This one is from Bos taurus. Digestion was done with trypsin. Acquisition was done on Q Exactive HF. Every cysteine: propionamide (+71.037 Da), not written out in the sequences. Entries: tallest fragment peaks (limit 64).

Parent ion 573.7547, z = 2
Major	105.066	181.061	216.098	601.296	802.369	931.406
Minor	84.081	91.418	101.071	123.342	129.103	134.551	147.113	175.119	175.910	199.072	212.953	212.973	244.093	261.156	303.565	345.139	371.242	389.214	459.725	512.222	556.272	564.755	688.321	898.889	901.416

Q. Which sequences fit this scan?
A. SQENSPDQGGK
Est. probability: 0.99

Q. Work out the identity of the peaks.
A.
y1+: 147.113
y3+: 261.156
y4+: 389.214
y6+: 601.296
y7+: 688.321
y8+: 802.369
y9+: 931.406
b2+: 216.098
b3+: 345.139
y1-H2O+: 129.103
b2-NH3+: 199.072
prec-H2O++: 564.755
int EN: 244.093
K-NH3 immonium: 84.081
Q immonium: 101.071